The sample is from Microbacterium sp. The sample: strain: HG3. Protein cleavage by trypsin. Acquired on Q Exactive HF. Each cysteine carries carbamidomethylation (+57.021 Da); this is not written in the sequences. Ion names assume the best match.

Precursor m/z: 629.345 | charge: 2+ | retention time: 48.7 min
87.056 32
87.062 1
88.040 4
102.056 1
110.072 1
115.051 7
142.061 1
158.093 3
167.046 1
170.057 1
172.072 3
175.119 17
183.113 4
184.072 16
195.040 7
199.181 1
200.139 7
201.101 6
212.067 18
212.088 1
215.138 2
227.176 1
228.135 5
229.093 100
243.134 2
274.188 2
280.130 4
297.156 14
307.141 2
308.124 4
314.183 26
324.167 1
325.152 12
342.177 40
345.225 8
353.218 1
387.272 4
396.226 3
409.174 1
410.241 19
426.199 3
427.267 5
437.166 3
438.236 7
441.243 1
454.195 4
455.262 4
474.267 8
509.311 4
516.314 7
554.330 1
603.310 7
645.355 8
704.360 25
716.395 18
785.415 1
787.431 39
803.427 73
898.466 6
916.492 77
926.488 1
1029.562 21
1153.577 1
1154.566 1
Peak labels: 175.12 is y1 +R; 345.23 is y3 +GI; 474.27 is y4 +E; 603.31 is y5 +E; 704.36 is y6 +T; 803.43 is y7 +V; 115.05 is b2 +GG; 229.09 is b3 +N; 342.18 is b4 +L; 455.26 is b5 +I; 554.33 is b6 +V; 158.09 is y1-17; 785.42 is y7-18; 212.07 is b3-17; 324.17 is b4-18; 325.15 is b4-17; 438.24 is b5-17; 87.06 is a2; 201.10 is a3; 314.18 is a4; 427.27 is a5; 172.07 is internal-GN; 199.18 is internal-LI-28; 200.14 is internal-NL-28; 227.18 is internal-LI; 228.14 is internal-NL; 102.06 is immonium E
ID: GGNLIVTEEGIR
Est. probability: 0.99
Alternatives: none
Modifications: none | Molecular formula: C53H92N16O19 | Theoretical neutral mass: 1256.6725 Da | Matched intensity: 59% | Observed mass: 1256.675 Da
Probably co-isolated: NNLEAAEEIVR (2+), giving 274.19 is y2; 387.27 is y3; 516.31 is y4; 645.36 is y5; 716.40 is y6; 787.43 is y7; 1029.56 is y9